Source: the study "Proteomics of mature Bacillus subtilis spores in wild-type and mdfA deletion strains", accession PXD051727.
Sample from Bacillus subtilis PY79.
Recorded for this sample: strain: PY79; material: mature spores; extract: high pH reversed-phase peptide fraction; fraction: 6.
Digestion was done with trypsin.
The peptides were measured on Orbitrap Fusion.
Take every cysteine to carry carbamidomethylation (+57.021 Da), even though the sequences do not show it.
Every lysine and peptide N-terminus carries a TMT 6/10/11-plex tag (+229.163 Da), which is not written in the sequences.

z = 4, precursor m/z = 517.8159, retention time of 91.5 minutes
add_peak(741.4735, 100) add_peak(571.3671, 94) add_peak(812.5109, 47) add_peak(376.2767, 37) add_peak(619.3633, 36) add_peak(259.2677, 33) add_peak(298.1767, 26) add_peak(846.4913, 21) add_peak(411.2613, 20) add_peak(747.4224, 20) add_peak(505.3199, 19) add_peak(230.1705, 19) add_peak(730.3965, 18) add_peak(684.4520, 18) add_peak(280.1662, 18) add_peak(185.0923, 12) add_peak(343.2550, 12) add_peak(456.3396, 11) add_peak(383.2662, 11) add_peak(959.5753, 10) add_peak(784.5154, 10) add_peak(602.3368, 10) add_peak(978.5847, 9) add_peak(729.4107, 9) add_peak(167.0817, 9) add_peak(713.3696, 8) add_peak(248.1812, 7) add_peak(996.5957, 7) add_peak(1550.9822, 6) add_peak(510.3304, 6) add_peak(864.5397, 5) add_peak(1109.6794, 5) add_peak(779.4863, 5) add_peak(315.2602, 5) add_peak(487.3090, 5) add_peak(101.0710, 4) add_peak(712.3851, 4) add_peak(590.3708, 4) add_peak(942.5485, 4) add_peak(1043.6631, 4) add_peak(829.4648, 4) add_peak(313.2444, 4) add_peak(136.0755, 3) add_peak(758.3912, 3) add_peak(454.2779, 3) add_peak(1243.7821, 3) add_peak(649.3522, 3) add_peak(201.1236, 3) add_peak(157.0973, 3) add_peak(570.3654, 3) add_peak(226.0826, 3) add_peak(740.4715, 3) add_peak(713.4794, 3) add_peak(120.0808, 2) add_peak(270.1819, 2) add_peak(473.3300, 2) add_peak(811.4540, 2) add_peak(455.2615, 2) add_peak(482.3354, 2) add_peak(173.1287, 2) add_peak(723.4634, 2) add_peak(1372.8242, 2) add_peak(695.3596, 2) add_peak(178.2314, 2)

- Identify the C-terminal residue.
  Lysine (K)

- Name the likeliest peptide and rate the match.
  LLDLGAPSIIVQNEK 99%

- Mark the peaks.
  101.0710 is imm Q | 157.0973 is int(PS-CO) | 167.0817 is int(PS-H2O) | 173.1287 is int(SI-CO) | 185.0923 is int(PS) | 201.1236 is int(SI) | 230.1705 is whole tag | 280.1662 is int(PSI-H2O) | 298.1767 is int(PSI) | 315.2602 is a1 | 343.2550 is b1 | 376.2767 is y1 | 411.2613 is int(PSII) | 455.2615 is int(IVQN) | 456.3396 is b2 | 487.3090 is y2-H2O | 505.3199 is y2 | 510.3304 is int(PSIIV) | 571.3671 is b3 | 602.3368 is y3-NH3 | 619.3633 is y3 | 684.4520 is b4 | 713.4794 is a5 | 723.4634 is b5-H2O | 729.4107 is y4-H2O | 730.3965 is y4-NH3 | 741.4735 is b5 | 747.4224 is y4 | 784.5154 is a6 | 812.5109 is b6 | 829.4648 is y5-NH3 | 846.4913 is y5 | 942.5485 is y6-NH3 | 959.5753 is y6 | 978.5847 is b8-H2O | 996.5957 is b8 | 1109.6794 is b9

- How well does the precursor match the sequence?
  Computed m/z 517.8159, giving 0.0 ppm error.

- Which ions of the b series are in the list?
  b1, b2, b3, b4, b5, b6, b8 and b9.

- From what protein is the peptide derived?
  DNA-directed RNA polymerase subunit beta' (rpoC, P37871), residues 271 to 285.